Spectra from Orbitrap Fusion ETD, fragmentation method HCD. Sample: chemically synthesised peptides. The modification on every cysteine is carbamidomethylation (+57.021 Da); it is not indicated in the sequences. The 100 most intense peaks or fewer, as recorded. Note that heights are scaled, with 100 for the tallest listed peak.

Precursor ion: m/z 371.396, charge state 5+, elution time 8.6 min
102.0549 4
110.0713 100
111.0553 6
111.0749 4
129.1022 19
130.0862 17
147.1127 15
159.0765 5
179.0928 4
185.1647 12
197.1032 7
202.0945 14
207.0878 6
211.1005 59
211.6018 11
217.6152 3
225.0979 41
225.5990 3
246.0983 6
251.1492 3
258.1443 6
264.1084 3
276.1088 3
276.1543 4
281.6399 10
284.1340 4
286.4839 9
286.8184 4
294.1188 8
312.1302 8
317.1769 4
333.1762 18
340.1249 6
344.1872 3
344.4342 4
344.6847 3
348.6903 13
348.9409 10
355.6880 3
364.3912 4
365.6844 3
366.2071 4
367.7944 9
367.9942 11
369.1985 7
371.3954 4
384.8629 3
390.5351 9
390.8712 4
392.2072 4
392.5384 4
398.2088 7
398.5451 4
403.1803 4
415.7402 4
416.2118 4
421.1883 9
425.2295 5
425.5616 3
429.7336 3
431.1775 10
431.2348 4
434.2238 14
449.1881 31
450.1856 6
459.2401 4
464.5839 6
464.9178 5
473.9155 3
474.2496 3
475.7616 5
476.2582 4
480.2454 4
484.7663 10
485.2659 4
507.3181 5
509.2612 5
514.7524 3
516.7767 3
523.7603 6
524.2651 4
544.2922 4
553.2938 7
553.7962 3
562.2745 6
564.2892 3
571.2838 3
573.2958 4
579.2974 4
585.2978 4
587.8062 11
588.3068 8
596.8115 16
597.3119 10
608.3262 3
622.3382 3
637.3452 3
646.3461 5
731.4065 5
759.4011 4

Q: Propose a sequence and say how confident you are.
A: HSSHLVSHQRIHTGEK (firm)

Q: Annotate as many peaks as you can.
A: 102.0549 imm. E, 110.0713 imm. H, 111.0749 imm. H M+1, 129.1022 y1-H2O, 130.0862 y1-NH3, 147.1127 y1, 159.0765 int TG, 197.1032 a2, 207.0878 b2-H2O, 217.6152 y4++, 225.0979 b2, 251.1492 int HL, 258.1443 y2-H2O, 276.1543 y2, 281.6399 b5++, 284.1340 a3, 294.1188 b3-H2O, 312.1302 b3, 333.1762 y3, 365.6844 b7-H2O++, 367.7944 precursor-H2O^5, 367.9942 precursor-NH3^5, 369.1985 y9+++, 371.3954 precursor^5, 390.5351 b10+++, 390.8712 b10+++ M+1, 398.2088 y10+++, 398.5451 y10+++ M+1, 416.2118 y4-H2O, 421.1883 a4, 431.1775 b4-H2O, 431.2348 y11+++, 434.2238 y4, 449.1881 b4, 450.1856 b4 M+1, 473.9155 b12+++, 474.2496 b12+++ M+1, 475.7616 y8-H2O++, 476.2582 y8-H2O++ M+1, 484.7663 y8++, 485.2659 y8++ M+1, 509.2612 int SHQR, 544.2922 y9-H2O++, 553.2938 y9++, 553.7962 y9++ M+1, 562.2745 b5, 571.2838 y5, 585.2978 b10++, 587.8062 y10-H2O++, 588.3068 y10-H2O++ M+1, 596.8115 y10++, 597.3119 y10++ M+1, 637.3452 y11-H2O++, 646.3461 y11++

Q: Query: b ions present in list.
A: b2, b3, b4, b5, b10 and b12.

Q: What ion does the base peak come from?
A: The annotation at m/z 110.0713 is imm. H, which stands for the immonium ion of histidine.

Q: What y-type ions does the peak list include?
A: y1, y2, y3, y4, y5, y8, y9, y10 and y11.

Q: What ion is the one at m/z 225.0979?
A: m/z 225.0979: b2, the first 2 residues (HS), charge 1+.